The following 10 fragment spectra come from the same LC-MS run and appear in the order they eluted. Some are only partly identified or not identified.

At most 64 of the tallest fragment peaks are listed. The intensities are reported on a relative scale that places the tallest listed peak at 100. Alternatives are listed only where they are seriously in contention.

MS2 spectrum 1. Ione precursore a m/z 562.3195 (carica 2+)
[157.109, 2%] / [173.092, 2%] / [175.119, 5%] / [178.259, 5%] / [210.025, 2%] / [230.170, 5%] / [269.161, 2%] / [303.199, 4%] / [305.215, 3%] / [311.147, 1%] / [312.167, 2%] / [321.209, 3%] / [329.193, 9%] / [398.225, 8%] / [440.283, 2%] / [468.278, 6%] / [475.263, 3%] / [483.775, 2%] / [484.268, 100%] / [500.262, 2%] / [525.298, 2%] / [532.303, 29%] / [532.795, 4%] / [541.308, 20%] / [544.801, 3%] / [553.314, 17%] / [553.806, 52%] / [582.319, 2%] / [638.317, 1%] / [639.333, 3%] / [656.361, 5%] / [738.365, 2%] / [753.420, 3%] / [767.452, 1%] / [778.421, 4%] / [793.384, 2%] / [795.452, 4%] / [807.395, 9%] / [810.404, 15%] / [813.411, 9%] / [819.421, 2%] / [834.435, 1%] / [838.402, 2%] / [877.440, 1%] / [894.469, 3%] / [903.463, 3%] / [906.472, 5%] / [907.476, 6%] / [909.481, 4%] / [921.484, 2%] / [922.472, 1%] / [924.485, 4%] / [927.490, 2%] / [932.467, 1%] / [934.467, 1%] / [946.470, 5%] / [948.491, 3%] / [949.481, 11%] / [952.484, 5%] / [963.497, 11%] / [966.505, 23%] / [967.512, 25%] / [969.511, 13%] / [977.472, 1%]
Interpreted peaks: 157.109 [y1-18]; 175.119 [y1]; 305.215 [whole tag]; 312.167 [y3-17]; 329.193 [y3]; 398.225 [b5^2+]; 440.283 [a1]; 468.278 [b1]; 475.263 [b7^2+]; 525.298 [b2]; 553.314 [parent-18^2+]; 553.806 [parent-17^2+]; 582.319 [b3]; 656.361 [y7]; 767.452 [a5]; 778.421 [b5-17]; 795.452 [b5]
Hits:
1) (tmtpro)-YGGGRPGR: possible, 60%

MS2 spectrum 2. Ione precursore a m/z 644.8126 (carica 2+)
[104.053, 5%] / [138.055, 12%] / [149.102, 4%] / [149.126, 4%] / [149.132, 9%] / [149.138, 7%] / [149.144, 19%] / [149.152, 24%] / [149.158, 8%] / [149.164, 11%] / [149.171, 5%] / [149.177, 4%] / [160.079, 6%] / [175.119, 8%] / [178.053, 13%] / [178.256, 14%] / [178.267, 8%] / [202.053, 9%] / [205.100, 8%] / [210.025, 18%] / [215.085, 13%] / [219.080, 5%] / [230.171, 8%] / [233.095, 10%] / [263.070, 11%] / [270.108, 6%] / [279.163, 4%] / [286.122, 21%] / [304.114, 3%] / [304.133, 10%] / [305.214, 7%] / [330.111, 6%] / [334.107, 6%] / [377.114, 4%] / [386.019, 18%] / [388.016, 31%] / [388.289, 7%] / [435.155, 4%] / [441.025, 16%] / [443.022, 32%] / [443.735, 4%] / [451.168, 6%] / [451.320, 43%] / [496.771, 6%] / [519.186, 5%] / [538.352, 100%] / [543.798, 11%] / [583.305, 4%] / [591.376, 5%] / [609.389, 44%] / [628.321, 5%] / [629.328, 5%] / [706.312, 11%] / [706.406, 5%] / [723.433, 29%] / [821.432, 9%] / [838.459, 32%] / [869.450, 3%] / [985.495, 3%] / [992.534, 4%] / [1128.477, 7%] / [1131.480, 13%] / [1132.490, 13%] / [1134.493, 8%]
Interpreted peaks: 104.053 [Imm-M]; 205.100 [a2]; 215.085 [b2-18]; 219.080 [int. AM(ox)]; 233.095 [b2]; 263.070 [int. M(ox)D]; 286.122 [b3-18]; 304.133 [b3]; 305.214 [whole tag]; 334.107 [int. AM(ox)D]; 377.114 [int. M(ox)DN]; 435.155 [int. TAM(ox)D]; 451.168 [b4]; 451.320 [y1]; 538.352 [y2]; 591.376 [y3-18]; 609.389 [y3]; 706.406 [y4-17]; 723.433 [y4]; 821.432 [y5-17]; 838.459 [y5]; 985.495 [y6]; 992.534 [y7-64]
Hits:
1) MTAM(ox)DNASK(tmtpro): confident, 99%
Molecular formula: C45[13C]7H90N12[15N]2O19S2; Share of listed intensity explained: 49%; Bond coverage: 7 of 8; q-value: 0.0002

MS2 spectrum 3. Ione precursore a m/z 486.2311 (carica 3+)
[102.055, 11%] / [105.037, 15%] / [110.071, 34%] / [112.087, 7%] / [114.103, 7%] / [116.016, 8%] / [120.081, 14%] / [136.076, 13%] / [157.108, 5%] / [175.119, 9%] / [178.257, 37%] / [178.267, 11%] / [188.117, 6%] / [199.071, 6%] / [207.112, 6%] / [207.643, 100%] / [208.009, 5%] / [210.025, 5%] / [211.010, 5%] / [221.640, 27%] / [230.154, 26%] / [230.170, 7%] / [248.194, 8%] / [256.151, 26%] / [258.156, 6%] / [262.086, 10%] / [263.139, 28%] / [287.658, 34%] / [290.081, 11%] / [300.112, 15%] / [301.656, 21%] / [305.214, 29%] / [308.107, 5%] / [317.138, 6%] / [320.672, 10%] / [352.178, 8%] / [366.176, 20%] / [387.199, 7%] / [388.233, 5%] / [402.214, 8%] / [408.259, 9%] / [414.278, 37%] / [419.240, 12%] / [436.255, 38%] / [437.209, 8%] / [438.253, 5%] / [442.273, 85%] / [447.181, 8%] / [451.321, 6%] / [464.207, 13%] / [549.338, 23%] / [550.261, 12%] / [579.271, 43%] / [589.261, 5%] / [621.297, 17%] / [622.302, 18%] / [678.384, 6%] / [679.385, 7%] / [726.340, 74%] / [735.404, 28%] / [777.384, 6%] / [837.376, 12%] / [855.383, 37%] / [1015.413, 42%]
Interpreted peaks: 102.055 [Imm-E]; 110.071 [Imm-H]; 112.087 [Imm-R-17]; 120.081 [Imm-F]; 221.640 [b1^2+]; 262.086 [int. C(cam)E-28]; 263.139 [y2]; 290.081 [int. C(cam)E]; 301.656 [b2^2+]; 305.214 [whole tag]; 308.107 [int. FC(cam)]; 317.138 [int. C(cam)R]; 366.176 [b3^2+]; 402.214 [y3-17]; 414.278 [a1]; 419.240 [y3]; 442.273 [b1]; 464.207 [int. FC(cam)R]; 579.271 [y4]; 589.261 [b6-17^2+]; 726.340 [y5]; 837.376 [y6-18]; 855.383 [y6]; 1015.413 [y7]
Hits:
1) (tmtpro)-HC(cam)EFC(cam)RPF: confident, 99%
Molecular formula: C58[13C]7H94N16[15N]2O16S2; Share of listed intensity explained: 50%; Bond coverage: 6 of 7; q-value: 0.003

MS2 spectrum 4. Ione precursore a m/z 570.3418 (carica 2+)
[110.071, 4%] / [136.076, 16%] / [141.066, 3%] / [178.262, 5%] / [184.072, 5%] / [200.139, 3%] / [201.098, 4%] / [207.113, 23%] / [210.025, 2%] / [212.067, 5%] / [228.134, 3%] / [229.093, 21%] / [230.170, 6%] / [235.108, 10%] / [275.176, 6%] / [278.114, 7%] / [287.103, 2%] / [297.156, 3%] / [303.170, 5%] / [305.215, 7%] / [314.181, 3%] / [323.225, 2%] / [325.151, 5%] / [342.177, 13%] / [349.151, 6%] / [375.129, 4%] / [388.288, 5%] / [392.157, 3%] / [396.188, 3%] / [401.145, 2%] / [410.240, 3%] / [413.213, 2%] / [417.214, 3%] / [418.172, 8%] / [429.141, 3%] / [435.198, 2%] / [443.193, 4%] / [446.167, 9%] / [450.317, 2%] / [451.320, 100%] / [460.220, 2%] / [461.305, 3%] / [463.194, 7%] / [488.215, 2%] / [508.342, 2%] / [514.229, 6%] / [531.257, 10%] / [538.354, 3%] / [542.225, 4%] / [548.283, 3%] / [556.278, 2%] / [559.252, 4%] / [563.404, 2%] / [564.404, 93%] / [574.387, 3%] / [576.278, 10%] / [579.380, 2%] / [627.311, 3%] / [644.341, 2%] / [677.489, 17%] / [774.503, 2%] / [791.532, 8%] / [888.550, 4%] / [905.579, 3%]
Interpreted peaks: 136.076 [Imm-Y]; 200.139 [int. NL-28]; 201.098 [int. NN-28]; 207.113 [a2]; 228.134 [int. NL]; 229.093 [int. NN]; 235.108 [b2]; 278.114 [int. YN]; 305.215 [whole tag]; 342.177 [int. NNL]; 349.151 [b3]; 392.157 [int. YNN]; 435.198 [a4]; 446.167 [b4-17]; 451.320 [y1]; 463.194 [b4]; 548.283 [a5]; 559.252 [b5-17]; 564.404 [y2]; 576.278 [b5]; 677.489 [y3]; 774.503 [y4-17]; 791.532 [y4]; 888.550 [y5-17]; 905.579 [y5]
Hits:
1) AYNNLIK(tmtpro): probable, 95%
Molecular formula: C46[13C]7H87N11[15N]2O14; Share of listed intensity explained: 73%; Bond coverage: 5 of 6; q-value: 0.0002

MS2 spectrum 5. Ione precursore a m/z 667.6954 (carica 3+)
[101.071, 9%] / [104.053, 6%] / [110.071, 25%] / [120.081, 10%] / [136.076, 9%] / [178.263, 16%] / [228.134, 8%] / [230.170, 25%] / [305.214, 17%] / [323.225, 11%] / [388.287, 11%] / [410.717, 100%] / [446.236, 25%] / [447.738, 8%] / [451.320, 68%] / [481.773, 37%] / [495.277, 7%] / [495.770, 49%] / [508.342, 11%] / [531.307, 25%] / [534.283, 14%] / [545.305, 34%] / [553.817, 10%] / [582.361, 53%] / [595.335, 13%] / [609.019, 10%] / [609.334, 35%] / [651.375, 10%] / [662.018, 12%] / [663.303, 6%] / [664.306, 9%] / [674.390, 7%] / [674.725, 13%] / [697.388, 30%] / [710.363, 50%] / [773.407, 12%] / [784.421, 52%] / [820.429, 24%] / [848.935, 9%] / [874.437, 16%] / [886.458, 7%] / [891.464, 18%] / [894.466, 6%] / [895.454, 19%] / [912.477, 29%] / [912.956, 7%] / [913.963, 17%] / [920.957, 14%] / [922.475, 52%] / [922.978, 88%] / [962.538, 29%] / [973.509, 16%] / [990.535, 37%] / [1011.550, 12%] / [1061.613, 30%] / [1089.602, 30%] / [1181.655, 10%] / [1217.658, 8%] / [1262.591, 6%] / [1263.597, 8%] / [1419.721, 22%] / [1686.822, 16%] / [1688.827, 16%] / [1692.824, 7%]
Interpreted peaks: 101.071 [Imm-Q]; 104.053 [Imm-M]; 120.081 [Imm-F]; 228.134 [int. VQ]; 305.214 [whole tag]; 410.717 [b4^2+]; 446.236 [b5^2+]; 447.738 [y5-18^2+]; 451.320 [y1]; 495.770 [b6^2+]; 545.305 [b7^2+]; 582.361 [y2]; 609.334 [b8^2+]; 662.018 [parent-17^3+]; 697.388 [y3]; 710.363 [b10^2+]; 784.421 [y4]; 820.429 [b4]; 874.437 [b5-17]; 891.464 [b5]; 894.466 [y5-18]; 895.454 [y5-17]; 912.477 [y5]; 962.538 [a6]; 973.509 [b6-17]; 990.535 [b6]; 1011.550 [y6]; 1061.613 [a7]; 1089.602 [b7]; 1181.655 [y8]; 1217.658 [b8]; 1419.721 [b10]
Hits:
1) (tmtpro)-RFD(-h2o)DAVVQSDMK(tmtpro): possible, 45%
2) (tmtpro)-RFDD(-h2o)AVVQSDMK(tmtpro): possible, 45%
Localization is not certain.

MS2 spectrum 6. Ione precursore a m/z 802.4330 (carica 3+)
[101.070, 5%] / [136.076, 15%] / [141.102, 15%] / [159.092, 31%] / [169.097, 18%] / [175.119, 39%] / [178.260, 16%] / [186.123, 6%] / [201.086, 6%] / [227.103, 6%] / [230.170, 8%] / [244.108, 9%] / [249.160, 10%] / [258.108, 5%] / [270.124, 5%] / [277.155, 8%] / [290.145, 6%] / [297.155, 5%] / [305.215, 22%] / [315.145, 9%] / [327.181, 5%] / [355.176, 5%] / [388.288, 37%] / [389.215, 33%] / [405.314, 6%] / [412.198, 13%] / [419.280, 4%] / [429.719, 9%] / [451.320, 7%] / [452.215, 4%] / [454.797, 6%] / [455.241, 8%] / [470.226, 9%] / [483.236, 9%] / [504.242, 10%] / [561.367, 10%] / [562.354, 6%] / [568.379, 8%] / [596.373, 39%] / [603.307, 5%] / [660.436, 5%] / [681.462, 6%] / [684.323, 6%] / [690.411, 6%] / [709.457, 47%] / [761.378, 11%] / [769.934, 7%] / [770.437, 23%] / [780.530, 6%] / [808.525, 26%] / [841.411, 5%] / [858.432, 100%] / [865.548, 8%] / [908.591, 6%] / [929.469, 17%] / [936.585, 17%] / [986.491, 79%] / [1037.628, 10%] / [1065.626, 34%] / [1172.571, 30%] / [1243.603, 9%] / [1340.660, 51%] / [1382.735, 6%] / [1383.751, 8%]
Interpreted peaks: 136.076 [Imm-Y]; 141.102 [int. PA-28]; 159.092 [Imm-W]; 169.097 [int. PA]; 175.119 [y1]; 201.086 [int. AE]; 227.103 [int. EP]; 244.108 [y4-17^2+]; 249.160 [int. YL-28]; 258.108 [int. GAE]; 277.155 [int. YL]; 290.145 [y2]; 305.215 [whole tag]; 315.145 [int. AWG]; 355.176 [int. PAW]; 389.215 [y3]; 405.314 [a1]; 412.198 [int. PAWG]; 429.719 [y8^2+]; 470.226 [int. PGTVD]; 483.236 [int. PAWGA]; 504.242 [y4]; 568.379 [a2]; 596.373 [b2]; 603.307 [y5]; 681.462 [a3]; 709.457 [b3]; 761.378 [y7]; 780.530 [a4]; 808.525 [b4]; 841.411 [y8-17]; 858.432 [y8]; 865.548 [b5]; 908.591 [a6]; 929.469 [y9]; 936.585 [b6]; 986.491 [y10]; 1037.628 [a7]; 1065.626 [b7]; 1172.571 [y11]; 1243.603 [y12]; 1340.660 [y13]
Hits:
1) K(tmtpro)YLVGAEPAWGAPGTVDVDR: confident, 99%
Molecular formula: C103[13C]7H170N26[15N]2O32; Share of listed intensity explained: 81%; Bond coverage: 17 of 19; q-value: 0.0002

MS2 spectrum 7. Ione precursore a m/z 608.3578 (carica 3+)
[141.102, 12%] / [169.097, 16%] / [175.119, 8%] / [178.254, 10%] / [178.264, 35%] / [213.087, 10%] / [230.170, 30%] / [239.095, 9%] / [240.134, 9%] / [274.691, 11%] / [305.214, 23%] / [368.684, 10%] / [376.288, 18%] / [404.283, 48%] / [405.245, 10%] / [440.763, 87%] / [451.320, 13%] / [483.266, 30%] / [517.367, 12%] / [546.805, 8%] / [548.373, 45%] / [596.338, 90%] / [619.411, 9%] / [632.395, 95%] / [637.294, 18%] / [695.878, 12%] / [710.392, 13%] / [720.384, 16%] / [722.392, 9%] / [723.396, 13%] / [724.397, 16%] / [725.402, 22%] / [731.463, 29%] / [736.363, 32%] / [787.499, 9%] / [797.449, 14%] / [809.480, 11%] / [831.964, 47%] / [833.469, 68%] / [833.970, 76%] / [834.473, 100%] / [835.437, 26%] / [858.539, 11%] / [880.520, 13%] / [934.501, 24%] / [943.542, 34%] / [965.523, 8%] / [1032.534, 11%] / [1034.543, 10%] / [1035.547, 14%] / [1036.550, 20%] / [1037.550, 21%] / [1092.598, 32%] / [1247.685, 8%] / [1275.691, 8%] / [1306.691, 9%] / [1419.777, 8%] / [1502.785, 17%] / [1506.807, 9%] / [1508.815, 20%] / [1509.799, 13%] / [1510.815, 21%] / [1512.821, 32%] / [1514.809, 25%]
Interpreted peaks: no assignments
Hits: no reliable match

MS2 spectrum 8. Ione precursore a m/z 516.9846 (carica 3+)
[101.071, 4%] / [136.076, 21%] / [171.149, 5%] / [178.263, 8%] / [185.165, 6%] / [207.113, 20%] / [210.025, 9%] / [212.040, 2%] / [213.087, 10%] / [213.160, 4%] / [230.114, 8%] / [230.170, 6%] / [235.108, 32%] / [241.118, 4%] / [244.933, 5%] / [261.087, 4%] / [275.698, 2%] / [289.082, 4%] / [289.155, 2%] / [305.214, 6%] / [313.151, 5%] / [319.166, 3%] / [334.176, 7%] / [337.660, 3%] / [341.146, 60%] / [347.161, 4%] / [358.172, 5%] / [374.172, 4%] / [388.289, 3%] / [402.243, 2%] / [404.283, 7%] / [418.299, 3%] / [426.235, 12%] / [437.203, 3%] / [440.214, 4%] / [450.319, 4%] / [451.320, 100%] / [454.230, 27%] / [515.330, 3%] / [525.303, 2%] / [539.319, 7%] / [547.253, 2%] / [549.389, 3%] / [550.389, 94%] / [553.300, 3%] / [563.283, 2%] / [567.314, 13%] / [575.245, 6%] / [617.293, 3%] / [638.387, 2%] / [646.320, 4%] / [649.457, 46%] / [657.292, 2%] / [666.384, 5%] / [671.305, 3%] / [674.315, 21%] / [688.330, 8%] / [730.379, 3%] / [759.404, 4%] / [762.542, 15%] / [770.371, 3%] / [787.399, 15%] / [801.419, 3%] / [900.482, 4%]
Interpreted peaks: 101.071 [Imm-Q]; 136.076 [Imm-Y]; 185.165 [int. LV-28]; 207.113 [a2]; 213.087 [int. PD]; 213.160 [int. LV]; 235.108 [b2]; 275.698 [y2^2+]; 305.214 [whole tag]; 334.176 [b3]; 341.146 [int. PDQ]; 440.214 [int. VPDQ]; 451.320 [y1]; 454.230 [int. PDQI]; 550.389 [y2]; 567.314 [int. PDQIL]; 646.320 [a6]; 649.457 [y3]; 657.292 [b6-17]; 666.384 [int. PDQILV]; 674.315 [b6]; 759.404 [a7]; 762.542 [y4]; 770.371 [b7-17]; 787.399 [b7]; 900.482 [b8]
Hits:
1) YAVPDQILVVK(tmtpro): confident, 99%
Molecular formula: C67[13C]7H122N14[15N]2O19; Share of listed intensity explained: 76%; Bond coverage: 7 of 10; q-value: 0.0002

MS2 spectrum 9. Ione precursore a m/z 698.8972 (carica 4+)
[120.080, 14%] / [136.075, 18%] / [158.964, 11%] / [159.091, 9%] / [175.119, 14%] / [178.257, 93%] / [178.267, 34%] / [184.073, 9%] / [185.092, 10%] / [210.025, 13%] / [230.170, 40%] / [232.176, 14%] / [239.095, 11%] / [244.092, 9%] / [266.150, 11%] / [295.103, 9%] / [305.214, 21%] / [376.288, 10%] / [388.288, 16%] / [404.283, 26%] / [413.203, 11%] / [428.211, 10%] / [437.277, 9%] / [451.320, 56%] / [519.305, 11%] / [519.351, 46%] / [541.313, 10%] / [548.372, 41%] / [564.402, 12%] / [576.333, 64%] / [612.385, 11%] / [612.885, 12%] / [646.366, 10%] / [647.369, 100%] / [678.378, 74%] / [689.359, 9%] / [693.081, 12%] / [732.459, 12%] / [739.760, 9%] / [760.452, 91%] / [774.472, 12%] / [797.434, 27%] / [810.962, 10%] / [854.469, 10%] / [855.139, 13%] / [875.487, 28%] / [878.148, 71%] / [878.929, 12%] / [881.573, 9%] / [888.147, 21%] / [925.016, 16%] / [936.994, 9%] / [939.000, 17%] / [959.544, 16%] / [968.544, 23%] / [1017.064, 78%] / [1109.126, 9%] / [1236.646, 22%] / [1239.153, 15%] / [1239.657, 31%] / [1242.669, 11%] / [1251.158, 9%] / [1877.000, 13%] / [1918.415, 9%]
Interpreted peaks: 120.080 [Imm-F]; 185.092 [int. PS]; 244.092 [int. GDA]; 305.214 [whole tag]; 376.288 [a1]; 404.283 [b1]; 413.203 [int. PSVE]; 451.320 [y1]; 519.351 [y4^2+]; 576.333 [b3]; 612.385 [y6^2+]; 612.885 [y6^2+ 13C]; 647.369 [b4]; 678.378 [y13^3+]; 732.459 [a5]; 739.760 [y15^3+]; 760.452 [b5]; 810.962 [y9^2+]; 875.487 [y10^2+]; 925.016 [y11^2+]; 968.544 [y12^2+]; 1017.064 [y13^2+]; 1109.126 [y15^2+]
Hits:
1) (tmtpro)-VGDAIPSVEVFEGEPGK(tmtpro)K(tmtpro) plus a sodium ion in place of a proton (+21.982 Da), site not determined: probable, 90%

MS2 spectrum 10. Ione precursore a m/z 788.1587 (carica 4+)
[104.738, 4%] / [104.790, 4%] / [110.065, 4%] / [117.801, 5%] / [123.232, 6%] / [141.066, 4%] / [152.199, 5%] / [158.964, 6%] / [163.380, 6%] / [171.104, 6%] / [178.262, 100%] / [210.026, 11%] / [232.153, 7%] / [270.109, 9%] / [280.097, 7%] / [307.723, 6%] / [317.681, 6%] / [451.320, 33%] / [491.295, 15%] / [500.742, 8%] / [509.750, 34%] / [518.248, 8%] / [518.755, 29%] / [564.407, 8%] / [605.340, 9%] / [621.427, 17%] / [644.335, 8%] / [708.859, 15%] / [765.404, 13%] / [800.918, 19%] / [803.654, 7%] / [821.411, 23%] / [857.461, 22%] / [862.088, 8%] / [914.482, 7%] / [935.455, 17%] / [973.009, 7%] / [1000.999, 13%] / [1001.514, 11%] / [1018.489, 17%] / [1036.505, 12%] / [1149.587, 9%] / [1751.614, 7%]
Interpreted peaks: 451.320 [y1]; 491.295 [b1]; 564.407 [y2]; 605.340 [b2]; 621.427 [y3]; 644.335 [y8^2+]; 708.859 [y9^2+]; 765.404 [y10^2+]; 800.918 [y11^2+]; 821.411 [b4]; 857.461 [y12^2+]; 935.455 [b5]; 1018.489 [b6-18]; 1036.505 [b6]; 1149.587 [b7]
Hits:
1) (tmtpro)-WNTDNTLGTEIAIEDQIC(cam)QGLK(tmtpro) plus a sodium ion in place of a proton (+21.982 Da), site not determined: probable, 90%

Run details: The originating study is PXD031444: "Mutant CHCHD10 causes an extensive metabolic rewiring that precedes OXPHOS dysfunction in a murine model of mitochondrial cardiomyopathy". The sample derives from Mus musculus. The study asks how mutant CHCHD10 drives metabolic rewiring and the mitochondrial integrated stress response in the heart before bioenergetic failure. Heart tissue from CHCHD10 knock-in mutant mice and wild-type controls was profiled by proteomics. Conditions of this sample: material: heart. enzyme=trypsin. Data were collected with HCD fragmentation on Orbitrap Fusion Lumos.